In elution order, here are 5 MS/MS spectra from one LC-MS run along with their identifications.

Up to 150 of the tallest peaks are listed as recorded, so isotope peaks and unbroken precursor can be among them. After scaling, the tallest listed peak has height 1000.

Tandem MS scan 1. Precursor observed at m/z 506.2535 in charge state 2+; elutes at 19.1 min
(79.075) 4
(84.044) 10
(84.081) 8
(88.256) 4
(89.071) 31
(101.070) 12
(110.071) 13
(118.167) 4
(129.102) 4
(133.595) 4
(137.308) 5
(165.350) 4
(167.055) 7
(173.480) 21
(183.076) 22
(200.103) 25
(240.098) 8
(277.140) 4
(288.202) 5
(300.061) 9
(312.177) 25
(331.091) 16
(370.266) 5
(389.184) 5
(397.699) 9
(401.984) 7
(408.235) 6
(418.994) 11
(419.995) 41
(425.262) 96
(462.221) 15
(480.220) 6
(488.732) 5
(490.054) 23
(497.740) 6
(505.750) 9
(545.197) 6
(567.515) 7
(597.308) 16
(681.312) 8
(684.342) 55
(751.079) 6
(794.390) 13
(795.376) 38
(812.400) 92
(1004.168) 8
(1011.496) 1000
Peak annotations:
y2: 288.202
y3: 425.262
y5: 597.308
y6: 684.342
y7: 812.400
b2: 200.103
y3-17: 408.235
y7-18: 794.390
y7-17: 795.376
y7-18^2+: 397.699
y8-17^2+: 462.221
b2-17: 183.076
precursor-17^2+: 497.740
precursor: 1011.496
Imm-Q-17: 84.044
Imm-Q: 101.070
Imm-H: 110.071
Putative peptide: AQQSGDHRL
Posterior probability: 0.99
Theoretical neutral mass: 1010.4894 Da; Error: +3.1 ppm; Intensity explained: 82%; Bond coverage: 5 of 8; From protein: Nuclear pore complex protein Nup98-Nup96 (NUP98, P52948); Residues: 1350-1358; Precursor neutral mass: 1010.492 Da

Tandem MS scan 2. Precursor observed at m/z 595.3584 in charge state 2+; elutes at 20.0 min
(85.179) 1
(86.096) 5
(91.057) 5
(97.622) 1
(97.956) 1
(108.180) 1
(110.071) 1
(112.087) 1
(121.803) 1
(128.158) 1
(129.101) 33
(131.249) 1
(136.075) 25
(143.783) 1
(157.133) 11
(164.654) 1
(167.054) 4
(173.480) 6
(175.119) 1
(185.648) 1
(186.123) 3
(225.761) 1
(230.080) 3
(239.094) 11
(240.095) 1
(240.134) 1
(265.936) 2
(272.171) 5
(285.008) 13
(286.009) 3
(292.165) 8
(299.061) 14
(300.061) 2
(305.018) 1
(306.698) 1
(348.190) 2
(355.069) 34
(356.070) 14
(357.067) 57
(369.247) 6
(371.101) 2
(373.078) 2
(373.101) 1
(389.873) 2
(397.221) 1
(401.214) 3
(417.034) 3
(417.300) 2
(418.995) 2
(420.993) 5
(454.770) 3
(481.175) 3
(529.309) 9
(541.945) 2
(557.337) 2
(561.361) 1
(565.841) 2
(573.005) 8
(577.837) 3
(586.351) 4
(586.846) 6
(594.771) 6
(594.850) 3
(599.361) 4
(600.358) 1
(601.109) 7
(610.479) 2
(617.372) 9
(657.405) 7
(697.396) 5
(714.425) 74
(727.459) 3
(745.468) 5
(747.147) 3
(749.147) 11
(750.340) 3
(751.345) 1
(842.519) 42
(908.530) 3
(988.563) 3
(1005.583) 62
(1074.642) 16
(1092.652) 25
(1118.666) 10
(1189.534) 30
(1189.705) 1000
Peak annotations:
y2: 272.171
y3: 401.214
y4: 529.309
y5: 657.405
y6: 714.425
y7: 842.519
y8: 1005.583
y9: 1118.666
b3: 348.190
b9: 1074.642
y6-17: 697.396
y8-17: 988.563
a2: 157.133
precursor-18^2+: 586.351
precursor-17^2+: 586.846
precursor: 1189.705
Imm-L/I: 86.096
Imm-R-17: 112.087
Imm-Y: 136.075
Putative peptide: ALYKGKKERP
Posterior probability: 0.99
Theoretical neutral mass: 1188.6979 Da; Error: +3.7 ppm; Intensity explained: 77%; Bond coverage: 9 of 9; From protein: Small ribosomal subunit protein uS12 (RPS23, P62266); Residues: 132-141; Precursor neutral mass: 1188.702 Da

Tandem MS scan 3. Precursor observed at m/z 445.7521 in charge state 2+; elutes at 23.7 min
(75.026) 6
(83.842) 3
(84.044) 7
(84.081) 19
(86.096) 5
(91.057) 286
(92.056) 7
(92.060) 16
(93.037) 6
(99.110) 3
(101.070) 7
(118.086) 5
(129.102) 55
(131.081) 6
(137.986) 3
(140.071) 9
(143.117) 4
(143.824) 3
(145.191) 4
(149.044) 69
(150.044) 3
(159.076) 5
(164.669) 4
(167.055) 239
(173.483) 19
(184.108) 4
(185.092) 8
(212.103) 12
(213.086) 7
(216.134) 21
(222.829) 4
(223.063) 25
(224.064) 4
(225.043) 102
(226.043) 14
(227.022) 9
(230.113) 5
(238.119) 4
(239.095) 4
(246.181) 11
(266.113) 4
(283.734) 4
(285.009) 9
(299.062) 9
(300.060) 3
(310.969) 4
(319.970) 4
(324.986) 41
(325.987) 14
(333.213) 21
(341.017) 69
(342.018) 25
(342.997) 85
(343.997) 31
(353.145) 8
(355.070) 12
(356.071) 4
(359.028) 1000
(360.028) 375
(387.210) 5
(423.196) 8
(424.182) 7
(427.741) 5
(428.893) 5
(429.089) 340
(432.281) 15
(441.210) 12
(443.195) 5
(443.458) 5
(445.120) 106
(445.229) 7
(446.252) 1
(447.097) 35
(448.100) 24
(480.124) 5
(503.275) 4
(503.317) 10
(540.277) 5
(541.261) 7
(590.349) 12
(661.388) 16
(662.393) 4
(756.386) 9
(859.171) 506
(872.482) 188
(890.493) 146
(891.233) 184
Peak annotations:
y1: 118.086
y2: 246.181
y3: 333.213
y4: 432.281
y5: 503.317
y6: 590.349
y7: 661.388
b2: 230.113
b8^2+: 387.210
b2-18: 212.103
b2-17: 213.086
b5-18: 441.210
b6-18: 540.277
b6-17: 541.261
b8-17: 756.386
a1: 101.070
precursor: 890.493
Imm-Q-17: 84.044
Imm-K-17: 84.081
y7 13C: 662.393
Putative peptide: QTASAVSKV
Posterior probability: 0.90
Theoretical neutral mass: 889.4869 Da; Error: +3.1 ppm; Intensity explained: 8%; Bond coverage: 7 of 8; From protein: Arf-GAP domain and FG repeat-containing protein 1 (AGFG1, P52594); Residues: 306-314; Precursor neutral mass: 889.490 Da

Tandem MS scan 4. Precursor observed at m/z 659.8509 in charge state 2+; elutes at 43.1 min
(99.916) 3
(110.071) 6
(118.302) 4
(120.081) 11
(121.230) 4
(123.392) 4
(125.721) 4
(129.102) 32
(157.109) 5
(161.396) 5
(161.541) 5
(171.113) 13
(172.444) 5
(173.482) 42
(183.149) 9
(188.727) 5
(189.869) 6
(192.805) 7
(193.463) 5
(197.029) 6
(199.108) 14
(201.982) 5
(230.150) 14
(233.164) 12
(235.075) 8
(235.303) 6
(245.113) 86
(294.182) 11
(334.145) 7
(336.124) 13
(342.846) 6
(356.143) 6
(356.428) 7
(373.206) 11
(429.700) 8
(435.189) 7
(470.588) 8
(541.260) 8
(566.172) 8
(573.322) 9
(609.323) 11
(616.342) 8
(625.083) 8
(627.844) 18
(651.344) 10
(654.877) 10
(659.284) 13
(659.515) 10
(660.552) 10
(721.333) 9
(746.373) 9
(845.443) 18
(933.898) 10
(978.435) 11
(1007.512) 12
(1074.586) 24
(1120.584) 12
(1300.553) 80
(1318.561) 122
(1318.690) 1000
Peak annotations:
y2: 245.113
y3: 373.206
y5: 573.322
y9: 1007.512
y10: 1120.584
y11^2+: 609.323
b2: 199.108
b7: 746.373
b8: 845.443
b10: 1074.586
b3-18: 294.182
a2: 171.113
precursor-17^2+: 651.344
precursor: 1318.690
Putative peptide: TPLTSM[Oxidation]VVTKPE
Posterior probability: 0.90
Theoretical neutral mass: 1317.6850 Da; Error: +1.7 ppm; Intensity explained: 67%; Bond coverage: 7 of 11; From protein: Inter-alpha-trypsin inhibitor heavy chain H3 (ITIH3, Q06033); Residues: 596-607; Precursor neutral mass: 1317.687 Da

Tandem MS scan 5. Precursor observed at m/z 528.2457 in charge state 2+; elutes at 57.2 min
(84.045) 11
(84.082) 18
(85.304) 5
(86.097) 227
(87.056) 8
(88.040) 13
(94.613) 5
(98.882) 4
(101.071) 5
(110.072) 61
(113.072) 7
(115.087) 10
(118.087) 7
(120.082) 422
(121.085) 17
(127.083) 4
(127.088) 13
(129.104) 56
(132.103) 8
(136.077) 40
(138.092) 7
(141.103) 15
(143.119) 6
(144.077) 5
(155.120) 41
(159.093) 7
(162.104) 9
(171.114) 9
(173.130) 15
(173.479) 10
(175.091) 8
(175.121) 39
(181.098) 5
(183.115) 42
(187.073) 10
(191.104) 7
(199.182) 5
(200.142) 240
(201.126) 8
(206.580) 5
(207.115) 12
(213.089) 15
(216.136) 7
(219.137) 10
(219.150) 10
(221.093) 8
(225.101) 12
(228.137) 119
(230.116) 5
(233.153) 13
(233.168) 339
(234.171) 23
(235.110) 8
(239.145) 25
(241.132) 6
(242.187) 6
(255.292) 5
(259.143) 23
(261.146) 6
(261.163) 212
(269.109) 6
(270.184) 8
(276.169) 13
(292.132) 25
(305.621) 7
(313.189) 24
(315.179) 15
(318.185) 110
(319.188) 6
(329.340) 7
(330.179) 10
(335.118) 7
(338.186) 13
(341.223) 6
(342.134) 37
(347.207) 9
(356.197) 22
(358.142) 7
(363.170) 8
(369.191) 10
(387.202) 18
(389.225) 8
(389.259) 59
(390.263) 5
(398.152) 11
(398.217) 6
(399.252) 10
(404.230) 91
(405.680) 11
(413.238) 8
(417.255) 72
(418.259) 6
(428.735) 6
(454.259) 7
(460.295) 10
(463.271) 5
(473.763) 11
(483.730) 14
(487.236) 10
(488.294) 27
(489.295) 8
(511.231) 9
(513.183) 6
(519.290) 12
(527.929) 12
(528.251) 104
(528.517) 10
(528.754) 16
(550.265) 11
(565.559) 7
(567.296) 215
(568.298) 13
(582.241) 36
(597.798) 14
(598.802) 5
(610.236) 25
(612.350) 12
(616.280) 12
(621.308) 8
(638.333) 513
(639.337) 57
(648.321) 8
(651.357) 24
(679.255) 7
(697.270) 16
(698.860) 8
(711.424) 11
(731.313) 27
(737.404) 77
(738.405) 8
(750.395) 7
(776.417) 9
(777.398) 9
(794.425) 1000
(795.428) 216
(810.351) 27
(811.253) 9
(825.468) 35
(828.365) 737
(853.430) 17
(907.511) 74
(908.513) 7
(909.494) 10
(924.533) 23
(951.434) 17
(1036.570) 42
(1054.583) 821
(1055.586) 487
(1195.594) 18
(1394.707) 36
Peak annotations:
y1: 132.103
y2: 219.137
y3: 356.197
y4: 487.236
y5: 616.280
y6: 731.313
y7: 828.365
b2: 228.137
y2-18: 201.126
y3-18: 338.186
y7-18: 810.351
y7-18^2+: 405.680
a1: 87.056
a2: 200.142
precursor^2+: 528.251
int PDE: 342.134
int EMH: 398.152
int DEMH: 513.183
int PDEMH: 610.236
int PDEMHS: 697.270
Imm-E-18: 84.045
Imm-L/I: 86.097
Imm-D: 88.040
Imm-H: 110.072
precursor^2+ 13C: 528.754
Putative peptide: NLPDEMHSL
Posterior probability: 0.99
Theoretical neutral mass: 1054.4753 Da; Error: +1.4 ppm; Intensity explained: 22%; Bond coverage: 7 of 8; From protein: TATA box-binding protein-associated factor RNA polymerase I subunit B (TAF1B, Q53T94); Residues: 316-324; Precursor neutral mass: 1054.477 Da
Further peaks fit a co-eluting peptide: FLGVAYGATR, 2+, precursor 527.79. Ions: y1 175.121, b2 261.163, y2 276.169, b3 318.185, y3 347.207, y4 404.230, b4 417.255, b5 488.294, y5 567.296, y6 638.333, b6 651.357, y7 737.404, y8 794.425, y9 907.511

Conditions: The sample is from Homo sapiens. Experimental condition: run type: fraction series; strain: SK-N-MC expressing HLA-A*02:01; material: cells; health: Ewing sarcoma; treatment: untreated; extract: HLA class I peptides (bb7.2 immunoprecipitation); fraction: 9. Which protease was used? None; the peptides were measured undigested. Spectra from Orbitrap Fusion.